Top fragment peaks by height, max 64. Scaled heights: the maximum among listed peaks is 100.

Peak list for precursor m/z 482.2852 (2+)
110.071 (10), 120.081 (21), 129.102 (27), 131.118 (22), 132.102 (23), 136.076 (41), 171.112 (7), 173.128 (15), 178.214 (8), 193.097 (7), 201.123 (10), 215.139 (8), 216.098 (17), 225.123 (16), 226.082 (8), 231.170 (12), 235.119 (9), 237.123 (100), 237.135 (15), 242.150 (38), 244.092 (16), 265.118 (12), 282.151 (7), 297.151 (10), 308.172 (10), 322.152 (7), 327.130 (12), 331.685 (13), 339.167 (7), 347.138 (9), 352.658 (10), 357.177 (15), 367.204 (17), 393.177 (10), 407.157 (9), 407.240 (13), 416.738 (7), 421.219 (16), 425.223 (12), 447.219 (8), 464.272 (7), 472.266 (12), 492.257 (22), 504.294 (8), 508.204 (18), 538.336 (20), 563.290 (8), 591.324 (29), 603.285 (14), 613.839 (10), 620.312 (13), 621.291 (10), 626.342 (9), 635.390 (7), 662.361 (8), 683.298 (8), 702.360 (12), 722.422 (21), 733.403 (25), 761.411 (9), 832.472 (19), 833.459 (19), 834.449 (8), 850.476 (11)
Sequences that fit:
1) IQSPHVAVL (99%)
Precursor error: +1.0 ppm
Cleavages seen: 8 of 8
Protein: Transmembrane and coiled-coil domain-containing protein 6 (TMCO6, Q96DC7)
Position in protein: 200-208
Organism: Homo sapiens
Order not fixed by the main ion series: none
Fragment ions: y1 = 132.102, y2 = 231.170, y5 = 538.336, y6 = 635.390, y7 = 722.422, y8 = 850.476, b2 = 242.150, b5 = 563.290, b5^2+ = 282.151, b6 = 662.361, b6^2+ = 331.685, b7 = 733.403, b7^2+ = 367.204, b8 = 832.472, b8^2+ = 416.738, y8-NH3 = 833.459, b2-NH3 = 225.123, internal HVA = 308.172, internal SPH = 322.152, internal HVAV = 407.240, internal SPHV = 421.219, internal PHVAV = 504.294, immonium H = 110.071

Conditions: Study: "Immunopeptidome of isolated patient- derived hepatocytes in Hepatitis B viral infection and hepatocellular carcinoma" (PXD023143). The sample is from Homo sapiens. Conditions of this sample: extract: HLA-I bound peptides (immunoprecipitation). The peptides were analyzed without enzymatic digestion. Instrument: Orbitrap Fusion Lumos; fragmentation: HCD.